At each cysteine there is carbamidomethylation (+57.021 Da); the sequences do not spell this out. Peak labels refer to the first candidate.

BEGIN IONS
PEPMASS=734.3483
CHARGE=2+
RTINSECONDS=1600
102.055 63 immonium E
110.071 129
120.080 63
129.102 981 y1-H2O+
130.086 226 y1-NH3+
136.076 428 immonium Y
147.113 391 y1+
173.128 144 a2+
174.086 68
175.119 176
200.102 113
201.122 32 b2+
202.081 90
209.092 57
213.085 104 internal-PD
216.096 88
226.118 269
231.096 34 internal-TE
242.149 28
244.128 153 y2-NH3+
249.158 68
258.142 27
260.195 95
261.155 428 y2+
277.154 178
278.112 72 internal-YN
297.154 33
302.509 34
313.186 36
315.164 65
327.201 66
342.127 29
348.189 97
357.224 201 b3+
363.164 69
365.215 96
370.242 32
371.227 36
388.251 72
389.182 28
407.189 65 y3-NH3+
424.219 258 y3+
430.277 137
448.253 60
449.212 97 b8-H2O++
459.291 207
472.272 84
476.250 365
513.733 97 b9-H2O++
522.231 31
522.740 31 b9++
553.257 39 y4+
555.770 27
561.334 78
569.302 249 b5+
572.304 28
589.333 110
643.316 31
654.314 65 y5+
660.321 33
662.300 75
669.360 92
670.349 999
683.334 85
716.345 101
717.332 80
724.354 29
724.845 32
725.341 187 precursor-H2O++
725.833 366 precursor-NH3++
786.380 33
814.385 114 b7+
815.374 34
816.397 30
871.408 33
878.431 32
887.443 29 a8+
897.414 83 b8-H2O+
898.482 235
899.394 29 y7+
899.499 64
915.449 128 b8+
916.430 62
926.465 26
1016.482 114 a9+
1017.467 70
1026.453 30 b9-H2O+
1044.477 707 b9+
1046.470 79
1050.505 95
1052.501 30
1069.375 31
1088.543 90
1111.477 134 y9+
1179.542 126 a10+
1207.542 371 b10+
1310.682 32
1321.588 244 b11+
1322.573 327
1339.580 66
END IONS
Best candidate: SIRPDNMTEYNK
Confidence: 99%
Mods: none
Chemical formula: C61H98N18O22S
Calculated monoisotopic mass: 1466.6824 Da
Matched intensity: 52%
Bonds covered: 8 of 11
Protein's organism: Nasonia vitripennis
Stretches of unproven order: S1-I2, P4-D5, N6-M7

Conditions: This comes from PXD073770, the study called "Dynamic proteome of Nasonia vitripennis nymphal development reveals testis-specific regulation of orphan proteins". Species: Nasonia vitripennis. Protein digestion was performed with trypsin. Acquired on Q Exactive HF.